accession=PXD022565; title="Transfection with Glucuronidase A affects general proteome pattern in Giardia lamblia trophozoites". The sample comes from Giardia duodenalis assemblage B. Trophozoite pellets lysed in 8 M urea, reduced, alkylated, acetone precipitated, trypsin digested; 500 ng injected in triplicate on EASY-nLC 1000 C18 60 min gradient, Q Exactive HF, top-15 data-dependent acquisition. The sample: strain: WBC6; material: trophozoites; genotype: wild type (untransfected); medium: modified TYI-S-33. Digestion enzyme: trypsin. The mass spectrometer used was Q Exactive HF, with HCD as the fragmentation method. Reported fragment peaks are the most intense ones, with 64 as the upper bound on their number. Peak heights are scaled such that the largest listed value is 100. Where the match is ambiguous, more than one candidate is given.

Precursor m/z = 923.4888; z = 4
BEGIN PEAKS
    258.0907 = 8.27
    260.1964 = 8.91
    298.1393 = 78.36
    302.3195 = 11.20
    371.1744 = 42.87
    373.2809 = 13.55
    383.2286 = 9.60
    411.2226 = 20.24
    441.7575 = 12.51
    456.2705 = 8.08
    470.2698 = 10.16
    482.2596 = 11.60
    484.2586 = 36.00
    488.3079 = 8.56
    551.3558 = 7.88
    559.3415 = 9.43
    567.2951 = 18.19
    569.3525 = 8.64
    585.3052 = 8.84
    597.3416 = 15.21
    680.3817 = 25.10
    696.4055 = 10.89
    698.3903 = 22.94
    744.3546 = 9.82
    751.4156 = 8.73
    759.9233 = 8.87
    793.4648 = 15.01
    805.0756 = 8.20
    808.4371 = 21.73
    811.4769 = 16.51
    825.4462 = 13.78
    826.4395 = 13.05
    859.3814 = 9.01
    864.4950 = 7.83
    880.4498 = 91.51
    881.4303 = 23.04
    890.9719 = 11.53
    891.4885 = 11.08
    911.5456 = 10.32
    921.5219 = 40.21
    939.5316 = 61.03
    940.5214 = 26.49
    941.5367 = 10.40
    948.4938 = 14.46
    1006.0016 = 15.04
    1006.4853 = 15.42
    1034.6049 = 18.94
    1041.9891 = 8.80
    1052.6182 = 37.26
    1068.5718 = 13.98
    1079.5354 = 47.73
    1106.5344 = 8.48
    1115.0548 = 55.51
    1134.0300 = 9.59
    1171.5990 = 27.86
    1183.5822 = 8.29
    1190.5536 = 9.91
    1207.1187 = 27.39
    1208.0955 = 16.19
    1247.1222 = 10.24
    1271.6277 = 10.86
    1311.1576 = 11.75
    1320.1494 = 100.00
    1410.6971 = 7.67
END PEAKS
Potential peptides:
1. LPC(cam)LLTIAGIPEALAFDDIKENLDKDEHADILK	secure, 99%
Formula: C165H268N40O53S
Monoisotopic mass: 3689.9226 Da
Share of listed intensity explained: 76%
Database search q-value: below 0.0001
Annotated peaks:
BEGIN PEAKS
    258.0907 = 8.27 [internal PC(cam)]
    260.1964 = 8.91 [y2]
    298.1393 = 78.36 [internal PEA]
    302.3195 = 11.20 [unknown]
    371.1744 = 42.87 [b3]
    373.2809 = 13.55 [y3]
    383.2286 = 9.60 [unknown]
    411.2226 = 20.24 [internal IPEA]
    441.7575 = 12.51 [unknown]
    456.2705 = 8.08 [unknown]
    470.2698 = 10.16 [unknown]
    482.2596 = 11.60 [internal PEALA]
    484.2586 = 36.00 [b4]
    488.3079 = 8.56 [y4]
    551.3558 = 7.88 [unknown]
    559.3415 = 9.43 [y5]
    567.2951 = 18.19 [unknown]
    569.3525 = 8.64 [unknown]
    585.3052 = 8.84 [internal PC(cam)LLT]
    597.3416 = 15.21 [b5]
    680.3817 = 25.10 [b6-H2O]
    696.4055 = 10.89 [y6]
    698.3903 = 22.94 [b6]
    744.3546 = 9.82 [unknown]
    751.4156 = 8.73 [unknown]
    759.9233 = 8.87 [unknown]
    793.4648 = 15.01 [b7-H2O]
    805.0756 = 8.20 [y21 3+]
    808.4371 = 21.73 [unknown]
    811.4769 = 16.51 [b7]
    825.4462 = 13.78 [y7]
    826.4395 = 13.05 [unknown]
    859.3814 = 9.01 [unknown]
    864.4950 = 7.83 [b8-H2O]
    880.4498 = 91.51 [y23 3+]
    881.4303 = 23.04 [unknown]
    890.9719 = 11.53 [y15 2+]
    891.4885 = 11.08 [unknown]
    911.5456 = 10.32 [unknown]
    921.5219 = 40.21 [b9-H2O]
    939.5316 = 61.03 [b9]
    940.5214 = 26.49 [unknown]
    941.5367 = 10.40 [unknown]
    948.4938 = 14.46 [y16 2+]
    1006.0016 = 15.04 [y17 2+]
    1006.4853 = 15.42 [unknown]
    1034.6049 = 18.94 [b10-H2O]
    1041.9891 = 8.80 [unknown]
    1052.6182 = 37.26 [b10]
    1068.5718 = 13.98 [y9]
    1079.5354 = 47.73 [y18 2+]
    1106.5344 = 8.48 [y19-NH3 2+]
    1115.0548 = 55.51 [y19 2+]
    1134.0300 = 9.59 [unknown]
    1171.5990 = 27.86 [y20 2+]
    1183.5822 = 8.29 [y10]
    1190.5536 = 9.91 [unknown]
    1207.1187 = 27.39 [y21 2+]
    1208.0955 = 16.19 [unknown]
    1247.1222 = 10.24 [unknown]
    1271.6277 = 10.86 [y22 2+]
    1311.1576 = 11.75 [y23-H2O 2+]
    1320.1494 = 100.00 [y23 2+]
    1410.6971 = 7.67 [unknown]
END PEAKS